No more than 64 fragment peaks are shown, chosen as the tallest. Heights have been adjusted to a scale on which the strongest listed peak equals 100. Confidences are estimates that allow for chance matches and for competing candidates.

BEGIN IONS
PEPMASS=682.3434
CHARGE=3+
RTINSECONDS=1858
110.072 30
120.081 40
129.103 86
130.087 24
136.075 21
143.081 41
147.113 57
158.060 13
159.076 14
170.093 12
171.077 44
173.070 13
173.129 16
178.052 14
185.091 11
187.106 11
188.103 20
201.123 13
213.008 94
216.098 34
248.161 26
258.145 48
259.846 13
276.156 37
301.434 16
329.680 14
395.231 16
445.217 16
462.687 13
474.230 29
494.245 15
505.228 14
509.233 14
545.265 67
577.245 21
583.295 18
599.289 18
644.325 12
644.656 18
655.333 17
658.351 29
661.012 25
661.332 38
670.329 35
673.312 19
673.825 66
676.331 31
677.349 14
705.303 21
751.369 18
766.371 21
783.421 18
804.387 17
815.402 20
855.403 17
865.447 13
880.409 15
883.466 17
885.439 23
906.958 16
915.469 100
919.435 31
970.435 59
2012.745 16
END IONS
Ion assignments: 147.11 y1 +K | 276.16 y2 +E | 505.23 y4 +ND | 751.37 y6 +FV | 880.41 y7 +E | 509.23 y8 2+ +H | 815.40 y13 2+ | 644.33 y16 3+ +TTV | 216.10 b2 +(cam)-GT | 915.47 b8 | 885.44 b15 2+ | 129.10 y1-H2O | 130.09 y1-NH3 | 258.15 y2-H2O | 906.96 y15-NH3 2+ | 188.10 a2 | 661.01 precursor-CH4SO 3+ | 676.33 precursor-H2O 3+ | 110.07 imm. H | 120.08 imm. F | 644.66 y16 3+ M+1
Rank 1: (cam)-GTTVVRPM(ox)LHEFVNDEK
Confidence: 0.55
Other contenders: (cam)-GTTVVRP(ox)MLHEFVNDEK - 0.05
The doubt is over which residue is modified.

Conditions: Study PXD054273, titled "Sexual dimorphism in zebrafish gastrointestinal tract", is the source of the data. Taxon: Danio rerio. Sample conditions: material: gastrointestinal tract. Digested with trypsin. Instrument used: Q Exactive HF. Fragmentation used: HCD.